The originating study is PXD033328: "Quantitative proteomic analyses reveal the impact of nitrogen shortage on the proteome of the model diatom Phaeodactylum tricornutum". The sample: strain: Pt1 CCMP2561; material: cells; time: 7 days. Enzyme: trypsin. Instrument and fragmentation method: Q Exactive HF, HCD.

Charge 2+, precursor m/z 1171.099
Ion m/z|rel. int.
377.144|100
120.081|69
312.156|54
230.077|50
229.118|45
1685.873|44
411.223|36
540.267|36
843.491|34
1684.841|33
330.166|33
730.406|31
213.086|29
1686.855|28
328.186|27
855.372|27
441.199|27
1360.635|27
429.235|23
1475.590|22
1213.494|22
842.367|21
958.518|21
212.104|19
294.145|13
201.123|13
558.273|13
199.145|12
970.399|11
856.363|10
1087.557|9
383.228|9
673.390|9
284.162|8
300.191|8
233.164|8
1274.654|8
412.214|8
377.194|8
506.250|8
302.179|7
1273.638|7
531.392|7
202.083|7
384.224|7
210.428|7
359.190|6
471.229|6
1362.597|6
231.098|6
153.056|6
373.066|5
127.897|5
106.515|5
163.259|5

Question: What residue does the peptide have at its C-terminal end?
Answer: Lysine (K).

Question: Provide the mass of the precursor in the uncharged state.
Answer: First m/z − 1.00728, then × 2: 2340.183 Da.

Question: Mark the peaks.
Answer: b2-H2O at 213.086; b2 at 231.098; int. TVV at 300.191; b3-H2O at 312.156; int. VVE at 328.186; b3 at 330.166; b4-H2O at 411.223; b4 at 429.235; b5-H2O at 540.267; b5 at 558.273; y6 at 673.390; y7 at 730.406; y8 at 843.491; y9 at 958.518; y10 at 1087.557; y11 at 1273.638; y15 at 1684.841

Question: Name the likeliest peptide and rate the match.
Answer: ETVVEVPNISWEDIGGLEQVK
Confidence in the match: confident, 99%

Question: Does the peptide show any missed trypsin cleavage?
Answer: Missed cleavages: none.

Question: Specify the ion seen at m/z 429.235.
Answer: m/z 429.235 is due to b4, that is, the first 4 residues (ETVV), charge 1+.

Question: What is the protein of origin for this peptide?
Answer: Cell division cycle protein 48 (hCdc48, B5Y3R0), residues 463 to 483.

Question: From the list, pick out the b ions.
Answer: b2, b3, b4 and b5.